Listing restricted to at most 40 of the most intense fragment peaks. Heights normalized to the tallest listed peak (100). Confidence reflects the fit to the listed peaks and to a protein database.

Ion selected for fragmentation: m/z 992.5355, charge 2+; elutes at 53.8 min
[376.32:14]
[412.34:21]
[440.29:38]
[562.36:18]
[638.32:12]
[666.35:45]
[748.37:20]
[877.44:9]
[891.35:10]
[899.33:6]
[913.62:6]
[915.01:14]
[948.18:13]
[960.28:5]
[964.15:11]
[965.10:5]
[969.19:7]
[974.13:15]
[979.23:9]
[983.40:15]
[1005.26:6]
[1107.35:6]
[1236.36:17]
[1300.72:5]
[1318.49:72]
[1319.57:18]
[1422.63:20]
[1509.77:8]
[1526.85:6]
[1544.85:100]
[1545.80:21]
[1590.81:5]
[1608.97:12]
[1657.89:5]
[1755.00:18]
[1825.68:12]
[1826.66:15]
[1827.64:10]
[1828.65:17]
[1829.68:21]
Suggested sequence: [+229.1629]-PLPEPSEQEGESVK[+229.1629], almost certain
Mods: a TMT 6/10/11-plex tag on the N-terminus and a TMT 6/10/11-plex tag on K14
Intensity explained: 72%
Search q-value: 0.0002
Measured neutral mass: 1983.056 Da
Order not fixed by the main ion series: P3-E4, P5-E7, G10-E11
Peak identities: 376.32 is y1, 562.36 is y3, 748.37 is y5, 877.44 is y6, 1005.26 is y7, 1318.49 is y10, 1544.85 is y12, 1657.89 is y13, 440.29 is b2, 666.35 is b4, 1107.35 is b8, 1236.36 is b9, 1422.63 is b11, 1509.77 is b12, 1608.97 is b13, 1300.72 is y10-H2O, 1526.85 is y12-H2O, 1590.81 is b13-H2O, 412.34 is a2, 638.32 is a4, 983.40 is parent-H2O++, 1319.57 is y10 13C, 1545.80 is y12 13C

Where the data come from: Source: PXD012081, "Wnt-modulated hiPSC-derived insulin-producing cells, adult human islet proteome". Derived from Homo sapiens. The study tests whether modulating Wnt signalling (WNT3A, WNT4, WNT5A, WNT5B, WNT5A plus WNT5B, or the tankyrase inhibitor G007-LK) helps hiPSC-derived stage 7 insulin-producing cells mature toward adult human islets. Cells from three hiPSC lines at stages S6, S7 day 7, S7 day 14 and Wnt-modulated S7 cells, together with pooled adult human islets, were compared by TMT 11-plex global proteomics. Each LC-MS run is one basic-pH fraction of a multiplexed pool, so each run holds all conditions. Recorded for this sample: run type: fraction series; material: hiPSC-derived pancreatic endocrine cells and adult pancreatic islets (mixed in TMT pool); extract: basic pH reversed-phase peptide fraction. The proteins underwent trypsin digestion. Fragmentation by CID; spectra measured on Orbitrap Fusion. MS2 resolution: low (0.5 m/z tolerance).